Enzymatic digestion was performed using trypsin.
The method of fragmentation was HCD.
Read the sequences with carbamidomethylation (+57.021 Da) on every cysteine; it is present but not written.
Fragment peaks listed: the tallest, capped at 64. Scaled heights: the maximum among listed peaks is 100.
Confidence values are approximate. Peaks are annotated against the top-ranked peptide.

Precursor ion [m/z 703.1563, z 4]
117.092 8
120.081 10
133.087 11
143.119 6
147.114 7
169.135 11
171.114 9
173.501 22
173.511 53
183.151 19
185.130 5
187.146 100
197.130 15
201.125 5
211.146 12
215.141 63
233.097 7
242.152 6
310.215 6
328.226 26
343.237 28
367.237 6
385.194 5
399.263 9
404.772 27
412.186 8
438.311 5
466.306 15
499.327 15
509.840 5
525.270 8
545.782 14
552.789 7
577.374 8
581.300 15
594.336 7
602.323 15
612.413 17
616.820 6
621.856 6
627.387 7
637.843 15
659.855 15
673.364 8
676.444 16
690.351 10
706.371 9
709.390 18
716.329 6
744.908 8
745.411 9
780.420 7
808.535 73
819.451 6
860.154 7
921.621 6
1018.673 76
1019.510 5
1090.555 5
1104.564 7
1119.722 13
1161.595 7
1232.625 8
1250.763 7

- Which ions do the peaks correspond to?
  147.114 (y1) | 343.237 (y3) | 499.327 (y5) | 612.413 (y6) | 808.535 (y8) | 404.772 (y8²⁺) | 921.621 (y9) | 1018.673 (y10) | 509.840 (y10²⁺) | 1119.722 (y11) | 1250.763 (y12) | 215.141 (b2) | 328.226 (b3) | 399.263 (b4) | 594.336 (b14²⁺) | 659.855 (b15²⁺) | 709.390 (b16²⁺) | 744.908 (b17²⁺) | 197.130 (b2-H2O) | 310.215 (b3-H2O) | 187.146 (a2) | 143.119 (int(VA-CO)) | 171.114 (int(VA)) | 183.151 (int(LP-CO)) | 185.130 (int(IA)) | 211.146 (int(LP)) | 233.097 (int(MT)) | 242.152 (int(IAG)) | 367.237 (int(PVIG)) | 385.194 (int(PGMV)) | 466.306 (int(PVIGV)) | 577.374 (int(PLPVIG)) | 745.411 (b17²⁺ 13C)

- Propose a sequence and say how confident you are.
  TIIAGAGGAAHLPGMVAAMTPLPVIGVPVK (confidence 0.99)